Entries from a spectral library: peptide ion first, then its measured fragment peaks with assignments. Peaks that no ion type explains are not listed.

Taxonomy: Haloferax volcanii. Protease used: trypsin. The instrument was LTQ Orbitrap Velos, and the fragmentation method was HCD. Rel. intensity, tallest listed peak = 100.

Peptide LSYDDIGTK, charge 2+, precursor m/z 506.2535
129.102	26 y1-18
130.087	16 y1-17
136.076	100 imm(Y)
147.113	30 y1
159.076	6 internal-GT
173.129	59 a2
201.124	32 b2
223.108	59 internal-SY-28
229.117	4 internal-DI
230.150	10 y2-18
231.060	4 internal-DD
233.092	5 internal-SY-18
248.161	30 y2
251.103	27 internal-SY
279.097	8 internal-YD
286.138	5 internal-DIG
287.172	12 y3-18
305.182	97 y3
344.145	5 internal-DDI
366.130	14 internal-SYD
394.125	47 internal-YDD
400.255	8 y4-18
401.168	4 internal-DDIG
418.267	54 y4
479.213	5 b4
481.157	45 internal-SYDD
533.294	26 y5
648.322	39 y6
811.385	23 y7
880.401	11 y8-18
898.419	33 y8
Match confidence: 0.99

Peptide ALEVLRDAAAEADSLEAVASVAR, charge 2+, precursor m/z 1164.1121
157.134	28 a2
158.093	14 y1-17
175.119	73 y1
185.129	51 b2
229.131	12 y2-17
314.171	76 b3
413.241	23 b4
432.260	13 y4
673.403	39 y7
706.855	16 b14^2+
797.453	33 b7
868.474	16 b8
939.541	15 b9
957.982	16 y19^2+
1002.561	100 y10
1007.522	24 y20^2+
1010.559	17 b10
1117.595	16 y11
1139.604	28 b11
1155.102	20 parent-18^2+
1188.625	36 y12
1317.660	22 y13
1325.666	86 b13
1388.707	31 y14
1412.698	22 b14
1459.739	33 y15
1530.776	35 y16
1645.803	30 y17
1654.813	21 b16
Match confidence: 0.99

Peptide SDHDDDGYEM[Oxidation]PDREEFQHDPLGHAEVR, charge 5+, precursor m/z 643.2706
101.071	6 imm(Q)
102.055	10 imm(E)
110.071	100 imm(H)
120.081	12 imm(F)
136.076	44 imm(Y)
175.119	10 y1
203.066	6 b2
253.093	33 internal-DH
274.187	22 y2
306.167	14 y5^2+
322.115	8 b3-18
334.675	7 y6^2+
340.125	10 b3
377.527	5 y10^3+
403.228	7 y3
439.746	24 y8^2+
455.152	6 b4
474.268	32 y4
497.258	6 y9^2+
565.787	6 y10^2+
611.326	10 y5
627.274	4 internal-PDREE
668.347	29 y6
685.204	7 b6
742.228	22 b7
781.433	11 y7
878.482	55 y8
905.293	10 b8
993.513	10 y9
1034.339	5 b9
Match confidence: 0.99